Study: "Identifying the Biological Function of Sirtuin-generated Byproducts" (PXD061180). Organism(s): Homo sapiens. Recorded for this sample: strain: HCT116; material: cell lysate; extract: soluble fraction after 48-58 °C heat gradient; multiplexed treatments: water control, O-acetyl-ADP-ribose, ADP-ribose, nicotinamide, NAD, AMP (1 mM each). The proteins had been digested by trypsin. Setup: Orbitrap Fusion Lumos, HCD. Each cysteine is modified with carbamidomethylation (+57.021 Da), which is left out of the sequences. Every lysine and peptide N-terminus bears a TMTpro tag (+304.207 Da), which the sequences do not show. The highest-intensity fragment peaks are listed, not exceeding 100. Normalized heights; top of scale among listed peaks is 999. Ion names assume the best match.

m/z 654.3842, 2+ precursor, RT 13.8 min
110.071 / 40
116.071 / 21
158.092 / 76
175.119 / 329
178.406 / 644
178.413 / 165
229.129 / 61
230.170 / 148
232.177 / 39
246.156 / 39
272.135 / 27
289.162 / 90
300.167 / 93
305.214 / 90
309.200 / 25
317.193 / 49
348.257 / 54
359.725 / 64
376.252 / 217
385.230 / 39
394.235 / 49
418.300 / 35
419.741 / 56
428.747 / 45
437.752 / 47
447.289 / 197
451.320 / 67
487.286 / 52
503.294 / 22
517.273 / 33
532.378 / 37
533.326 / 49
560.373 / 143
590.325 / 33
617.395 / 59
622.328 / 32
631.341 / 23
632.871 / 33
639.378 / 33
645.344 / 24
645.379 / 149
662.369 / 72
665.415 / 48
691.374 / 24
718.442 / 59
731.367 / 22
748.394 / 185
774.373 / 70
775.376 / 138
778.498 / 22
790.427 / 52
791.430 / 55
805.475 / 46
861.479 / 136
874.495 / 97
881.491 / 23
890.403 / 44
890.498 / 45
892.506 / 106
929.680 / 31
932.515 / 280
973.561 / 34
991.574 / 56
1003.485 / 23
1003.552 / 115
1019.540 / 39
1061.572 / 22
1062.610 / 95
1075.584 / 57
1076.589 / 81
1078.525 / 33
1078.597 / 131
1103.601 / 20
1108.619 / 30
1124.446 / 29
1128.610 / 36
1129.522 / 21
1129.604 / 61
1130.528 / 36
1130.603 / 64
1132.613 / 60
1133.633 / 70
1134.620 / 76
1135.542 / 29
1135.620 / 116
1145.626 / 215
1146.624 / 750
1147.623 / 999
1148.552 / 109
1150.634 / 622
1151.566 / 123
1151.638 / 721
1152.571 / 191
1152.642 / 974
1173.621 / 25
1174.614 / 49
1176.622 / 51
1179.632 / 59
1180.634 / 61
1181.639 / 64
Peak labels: {"175.119": "y1 +R", "246.156": "y2 +A", "317.193": "y3 +A", "503.294": "y5 +SV", "590.325": "y6 +S", "691.374": "y7 +T", "748.394": "y8 +G", "861.479": "y9 +I", "932.515": "y10 +A", "376.252": "b1 +A", "447.289": "b2 +A", "560.373": "b3 +I", "617.395": "b4 +G", "718.442": "b5 +T", "805.475": "b6 +S", "892.506": "b7 +S", "991.574": "b8 +V", "1062.610": "b9 +A", "158.092": "y1-NH3", "229.129": "y2-NH3", "300.167": "y3-NH3", "731.367": "y8-NH3", "874.495": "b7-H2O", "973.561": "b8-H2O", "348.257": "a1", "532.378": "a3", "645.379": "prec-H2O^2+", "305.214": "tag ion"}
Candidate sequences: {"AAIGTSSVAAR": 0.99}
Formula: C49[13C]7H99N15[15N]2O18
Theoretical neutral mass: 1306.7530 Da
Precursor mass error: +0.7 ppm
Share of listed intensity explained: 24%
Specificity: one end was not made by the enzyme